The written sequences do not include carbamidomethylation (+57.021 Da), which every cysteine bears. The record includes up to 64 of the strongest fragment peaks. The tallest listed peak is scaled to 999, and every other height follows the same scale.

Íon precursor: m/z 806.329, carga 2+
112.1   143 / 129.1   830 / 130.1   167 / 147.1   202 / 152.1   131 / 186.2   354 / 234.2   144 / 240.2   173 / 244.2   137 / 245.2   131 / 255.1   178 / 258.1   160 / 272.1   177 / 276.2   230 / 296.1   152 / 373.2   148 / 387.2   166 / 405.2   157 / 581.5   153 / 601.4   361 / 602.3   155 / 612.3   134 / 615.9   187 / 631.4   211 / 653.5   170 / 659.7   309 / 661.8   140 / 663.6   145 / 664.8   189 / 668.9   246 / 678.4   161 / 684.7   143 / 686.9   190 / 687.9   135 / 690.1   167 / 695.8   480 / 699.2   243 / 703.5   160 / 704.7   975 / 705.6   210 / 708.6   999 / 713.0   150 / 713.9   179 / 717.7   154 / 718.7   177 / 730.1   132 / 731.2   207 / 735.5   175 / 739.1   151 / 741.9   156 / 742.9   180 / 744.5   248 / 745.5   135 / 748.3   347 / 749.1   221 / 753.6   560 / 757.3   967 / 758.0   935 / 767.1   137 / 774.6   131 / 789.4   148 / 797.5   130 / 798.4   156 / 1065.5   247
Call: GKS(+79.97)PVS(+79.97)KS(+79.97)PVEEK
P(correct): 99%
PTMs: phosphorylation on S3, phosphorylation on S6 and phosphorylation on S8; Calculated mass: 1610.6395 Da; Cleavages seen: 5 of 12; Protein's organism: Homo sapiens; Residues whose order the peaks leave open: G1-K2, S3-S8, P9-V10
Interpreted peaks: 129.1 (y1-H2O); 147.1 (y1); 186.2 (b2); 255.1 (b3-H3PO4); 258.1 (y2-H2O); 276.2 (y2); 387.2 (y3-H2O); 405.2 (y3); 601.4 (y5); 602.3 (y5 isotope); 699.2 (b6-NH3); 713.9 (y11 2+); 757.3 (p-H3PO4 2+); 797.5 (p-H2O 2+)

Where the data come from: Derived from Homo sapiens. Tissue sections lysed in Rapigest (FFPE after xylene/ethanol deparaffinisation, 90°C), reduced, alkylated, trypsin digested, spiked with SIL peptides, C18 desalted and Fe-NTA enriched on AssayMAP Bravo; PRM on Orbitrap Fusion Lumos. Conditions of this sample: material: fresh frozen brain tissue; clinical group: normal brain. The peptides were measured on Orbitrap Fusion Lumos. Expect fragment mass errors of up to 0.5 m/z.